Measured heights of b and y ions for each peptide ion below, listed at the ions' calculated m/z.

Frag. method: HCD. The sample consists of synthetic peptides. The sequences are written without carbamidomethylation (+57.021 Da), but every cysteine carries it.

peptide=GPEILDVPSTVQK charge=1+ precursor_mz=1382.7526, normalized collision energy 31
[155.08, 2] = b2
[275.17, 7] = y2
[284.12, 7] = b3
[374.24, 3] = y3
[397.21, 7] = b4
[475.29, 3] = y4
[510.29, 3] = b5
[562.32, 2] = y5
[625.32, 10] = b6
[659.37, 100] = y6
[724.39, 13] = b7
[758.44, 22] = y7
[873.47, 7] = y8
[986.55, 4] = y9
[1009.52, 3] = b10
[1099.64, 1] = y10
[1108.59, 2] = b11

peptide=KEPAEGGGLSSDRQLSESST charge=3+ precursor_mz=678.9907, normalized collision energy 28
[120.07, 53] = y1
[207.10, 40] = y2
[258.14, 12] = b2
[294.13, 11] = y3
[306.65, 1] = b6++
[335.16, 1] = b7++
[363.67, 4] = b8++
[420.22, 4] = b9++
[423.17, 4] = y4
[426.23, 4] = b4
[463.73, 7] = b10++
[507.25, 1] = b11++
[510.20, 6] = y5
[555.28, 9] = b5
[612.30, 3] = b6
[623.29, 1] = y6
[642.81, 6] = b13++
[655.32, 4] = y12++
[669.32, 8] = b7
[706.84, 21] = b14++
[726.34, 21] = b8
[763.38, 63] = b15++
[806.90, 35] = b16++
[839.43, 12] = b9
[840.89, 2] = y17++
[871.42, 100] = b17++
[889.41, 2] = y18++
[907.45, 2] = y8
[914.94, 66] = b18++
[926.46, 3] = b10
[958.45, 26] = b19++
[1022.47, 1] = y9
[1109.51, 2] = y10
[1128.52, 2] = b12
[1196.54, 2] = y11

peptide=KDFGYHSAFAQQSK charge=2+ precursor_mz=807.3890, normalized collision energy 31
[147.11, 22] = y1
[234.14, 70] = y2
[244.13, 28] = b2
[362.20, 35] = y3
[391.20, 17] = b3
[448.22, 9] = b4
[453.71, 5] = b8++
[490.26, 22] = y4
[502.25, 20] = y9++
[527.24, 9] = b9++
[561.30, 40] = y5
[562.76, 10] = b10++
[583.78, 2] = y10++
[611.28, 37] = b5
[612.29, 20] = y11++
[626.79, 27] = b11++
[685.83, 100] = y12++
[690.82, 28] = b12++
[708.37, 36] = y6
[734.34, 25] = b13++
[743.34, 43] = y13++
[748.34, 55] = b6
[779.40, 41] = y7
[835.37, 20] = b7
[866.44, 90] = y8
[906.41, 26] = b8
[1003.50, 77] = y9
[1053.48, 25] = b9
[1124.52, 35] = b10
[1166.56, 14] = y10
[1223.58, 19] = y11
[1252.57, 37] = b11
[1370.65, 12] = y12
[1380.63, 19] = b12
[1467.67, 5] = b13
[1485.68, 11] = y13

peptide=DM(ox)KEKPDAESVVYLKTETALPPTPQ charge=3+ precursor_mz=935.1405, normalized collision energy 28
[147.08, 21] = y1
[244.13, 82] = y2
[263.07, 3] = b2
[345.18, 3] = y3
[442.23, 4] = y4
[520.21, 5] = b4
[539.28, 100] = y5
[648.30, 6] = b5
[652.37, 4] = y6
[673.32, 2] = b12++
[754.85, 4] = b13++
[811.39, 4] = b14++
[875.44, 3] = b15++
[925.96, 11] = b16++
[1076.53, 8] = b19++
[1133.07, 28] = b20++
[1280.65, 7] = b23++

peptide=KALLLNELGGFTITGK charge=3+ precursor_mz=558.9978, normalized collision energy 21
[200.14, 1] = b2
[204.13, 3] = y2
[260.16, 2] = y5++
[305.18, 6] = y3
[313.22, 2] = b3
[327.22, 2] = b6++
[333.69, 5] = y6++
[362.21, 2] = y7++
[390.72, 8] = y8++
[391.74, 24] = b7++
[418.27, 4] = y4
[426.31, 6] = b4
[447.26, 9] = y9++
[448.28, 8] = b8++
[476.79, 4] = b9++
[505.31, 1] = b10++
[511.78, 1] = y10++
[519.31, 12] = y5
[539.39, 9] = b5
[568.80, 2] = y11++
[578.84, 1] = b11++
[625.34, 1] = y12++
[629.36, 2] = b12++
[653.43, 8] = b6
[666.38, 7] = y6
[723.40, 19] = y7
[736.43, 1] = b14++
[780.43, 100] = y8
[782.48, 67] = b7
[893.51, 10] = y9
[895.56, 8] = b8
[952.58, 3] = b9
[1009.60, 3] = b10
[1022.55, 2] = y10
[1156.67, 1] = b11

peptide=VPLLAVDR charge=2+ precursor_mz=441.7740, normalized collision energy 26
[175.12, 5] = y1
[197.13, 13] = b2
[287.17, 1] = y5++
[290.15, 1] = y2
[310.21, 6] = b3
[343.71, 1] = y6++
[389.21, 6] = y3
[392.24, 100] = y7++
[423.30, 3] = b4
[460.25, 29] = y4
[494.33, 1] = b5
[573.34, 48] = y5
[686.42, 39] = y6
[708.43, 1] = b7
[783.47, 17] = y7

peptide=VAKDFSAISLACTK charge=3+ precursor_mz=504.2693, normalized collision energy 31
[147.11, 17] = y1
[171.11, 6] = b2
[248.16, 6] = y2
[296.66, 5] = y5++
[340.18, 3] = y6++
[360.19, 3] = b7++
[396.72, 2] = y7++
[408.19, 13] = y3
[414.23, 2] = b4
[460.25, 4] = b9++
[479.23, 51] = y4
[561.30, 5] = b5
[592.31, 30] = y5
[648.34, 7] = b6
[670.85, 5] = y12++
[679.34, 100] = y6
[706.37, 4] = y13++
[719.37, 48] = b7
[792.43, 10] = y7
[832.46, 5] = b8

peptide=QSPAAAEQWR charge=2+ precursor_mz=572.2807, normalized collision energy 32
[175.12, 11] = y1
[216.10, 13] = b2
[313.15, 1] = b3
[361.20, 6] = y2
[455.22, 1] = b5
[464.74, 55] = y8++
[489.26, 12] = y3
[508.25, 4] = y9++
[618.30, 21] = y4
[655.30, 2] = b7
[689.34, 43] = y5
[760.37, 51] = y6
[831.41, 32] = y7
[928.46, 100] = y8
[1015.50, 4] = y9

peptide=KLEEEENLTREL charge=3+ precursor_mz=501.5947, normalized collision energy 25
[132.10, 8] = y1
[242.19, 4] = b2
[259.65, 3] = y4++
[315.16, 2] = b5++
[316.19, 9] = y5++
[371.23, 9] = b3
[373.21, 5] = y6++
[379.68, 2] = b6++
[417.25, 30] = y3
[436.70, 5] = b7++
[437.74, 1] = y7++
[493.25, 8] = b8++
[500.27, 12] = b4
[518.29, 100] = y4
[621.82, 4] = b10++
[629.31, 22] = b5
[631.38, 26] = y5
[686.34, 6] = b11++
[745.42, 18] = y6
[758.36, 23] = b6
[872.40, 37] = b7
[985.48, 2] = b8